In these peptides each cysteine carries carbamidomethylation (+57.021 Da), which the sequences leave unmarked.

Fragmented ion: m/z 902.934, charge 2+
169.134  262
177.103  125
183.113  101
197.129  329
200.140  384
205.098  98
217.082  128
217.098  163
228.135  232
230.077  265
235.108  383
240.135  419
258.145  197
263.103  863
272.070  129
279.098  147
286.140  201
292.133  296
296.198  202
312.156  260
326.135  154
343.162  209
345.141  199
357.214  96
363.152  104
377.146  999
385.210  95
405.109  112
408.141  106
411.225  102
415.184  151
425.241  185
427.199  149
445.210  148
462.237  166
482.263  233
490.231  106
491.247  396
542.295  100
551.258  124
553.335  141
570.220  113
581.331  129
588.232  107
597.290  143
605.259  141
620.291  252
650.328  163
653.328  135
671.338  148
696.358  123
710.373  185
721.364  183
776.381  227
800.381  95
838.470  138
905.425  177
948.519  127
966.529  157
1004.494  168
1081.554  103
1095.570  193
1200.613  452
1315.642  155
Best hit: FDNIDPVVEGVEKQES (confidence 99%)
Matched intensity: 53%
Source protein: F-ATPase gamma subunit (CELE_Y69A2AR.18, Q95XJ0)
Position in protein: 77-92
Protein's organism: Caenorhabditis elegans
Observed mass: 1803.853 Da
Termini: one end was not made by the enzyme
Peak labels: 217.08 -> y2-H2O; 235.11 -> a2; 263.10 -> b2; 286.14 -> int. VEG; 296.20 -> int. PVV; 312.16 -> int. DPV; 343.16 -> int. DNI; 345.14 -> y3-H2O; 357.21 -> int. VEK; 363.15 -> y3; 377.15 -> b3; 385.21 -> int. VVEG; 411.23 -> int. DPVV; 415.18 -> int. EGVE; 425.24 -> int. IDPV; 462.24 -> a4; 482.26 -> int. PVVEG; 490.23 -> b4; 491.25 -> y4; 581.33 -> int. PVVEGV; 588.23 -> b5-NH3; 605.26 -> b5; 620.29 -> y5; 776.38 -> y7; 905.43 -> y8; 1004.49 -> y9; 1200.61 -> y11; 1315.64 -> y12

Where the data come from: Sample: Caenorhabditis elegans. Protease: chymotrypsin.